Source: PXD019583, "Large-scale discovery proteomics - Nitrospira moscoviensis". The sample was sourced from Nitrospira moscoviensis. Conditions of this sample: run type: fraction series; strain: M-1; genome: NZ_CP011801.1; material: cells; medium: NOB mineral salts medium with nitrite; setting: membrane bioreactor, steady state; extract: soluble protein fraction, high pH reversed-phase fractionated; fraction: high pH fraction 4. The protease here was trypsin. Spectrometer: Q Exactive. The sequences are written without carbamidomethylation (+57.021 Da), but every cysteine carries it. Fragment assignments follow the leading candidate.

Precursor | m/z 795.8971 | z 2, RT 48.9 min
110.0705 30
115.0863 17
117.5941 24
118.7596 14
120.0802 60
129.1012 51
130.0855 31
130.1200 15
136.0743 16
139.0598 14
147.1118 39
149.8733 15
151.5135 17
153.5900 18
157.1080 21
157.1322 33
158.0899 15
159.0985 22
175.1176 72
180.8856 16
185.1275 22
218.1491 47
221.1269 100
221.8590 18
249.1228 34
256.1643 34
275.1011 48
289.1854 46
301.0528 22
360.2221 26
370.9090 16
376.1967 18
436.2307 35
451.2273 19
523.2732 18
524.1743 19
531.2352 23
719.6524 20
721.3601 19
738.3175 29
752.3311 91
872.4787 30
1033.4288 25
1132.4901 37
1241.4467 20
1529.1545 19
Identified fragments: immonium H at 110.0705 | immonium F at 120.0802 | y1-H2O at 129.1012 | y1-NH3 at 130.0855 | y1 at 147.1118 | y2 at 218.1491 | a2 at 221.1269 | b2 at 249.1228 | y3 at 289.1854 | y4 at 360.2221 | y9 at 872.4787 | b9 at 1033.4288 | b10 at 1132.4901
Possible sequences:
#1 TFFDAHGEQVVAAAK [confident]
Modifications: none
Molecular formula: C72H107N19O22
Observed mass: 1589.780 Da
Residues the ladder does not order: T1-F2, F3-H6, G7-Q9